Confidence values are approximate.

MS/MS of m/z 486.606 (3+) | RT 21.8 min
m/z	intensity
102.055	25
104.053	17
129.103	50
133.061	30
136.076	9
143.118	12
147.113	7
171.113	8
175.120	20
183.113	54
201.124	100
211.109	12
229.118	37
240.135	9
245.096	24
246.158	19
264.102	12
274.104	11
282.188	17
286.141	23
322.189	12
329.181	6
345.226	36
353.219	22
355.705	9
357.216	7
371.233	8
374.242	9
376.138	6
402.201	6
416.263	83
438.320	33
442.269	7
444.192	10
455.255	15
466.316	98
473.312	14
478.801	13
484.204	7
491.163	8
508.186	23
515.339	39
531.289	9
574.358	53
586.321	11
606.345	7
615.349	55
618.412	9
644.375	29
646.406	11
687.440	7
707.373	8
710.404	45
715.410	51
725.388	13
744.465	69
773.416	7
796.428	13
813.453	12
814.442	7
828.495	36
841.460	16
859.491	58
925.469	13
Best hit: EVSGEKLAEVAVAR
Chance of being right: 99%
Other candidates: none
Molecular formula: C62H108N18O22 | Calculated mass: 1456.7886 Da | Intensity explained: 46% | Cleavages seen: 10 of 13 | Observed mass: 1456.796 Da | Peptide ends: one end was not made by the enzyme | Order taken from the database: E1-V2, S3-E5
Matched peaks: a1 102.055, internal VA-CO 143.118, internal VA 171.113, y1 175.120, a2 201.124, b2-H2O 211.109, b2 229.118, y2 246.158, internal SGE 274.104, y3 345.226, internal EKL-H2O 353.219, internal EKL 371.233, internal SGEK 402.201, y4 416.263, internal EKLA 442.269, y9++ 478.801, b5-H2O 484.204, y5 515.339, y12-H2O++ 606.345, y12++ 615.349, y6 644.375, y7 715.410, b7-H2O 725.388, b8-H2O 796.428, b8 814.442, y8 828.495, b9-H2O 925.469

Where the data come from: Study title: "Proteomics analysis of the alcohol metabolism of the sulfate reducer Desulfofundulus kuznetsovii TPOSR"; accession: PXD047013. Species of origin: Desulfofundulus sp. TPOSR. Sample details: strain: TPOSR (DSM 110707); genome: GCF_011393055.1; material: cells; treatment: lactate (20 mM) as electron donor; time: mid-exponential phase. enzyme=trypsin. The instrument in this experiment was Orbitrap Exploris 480; ions were fragmented by HCD.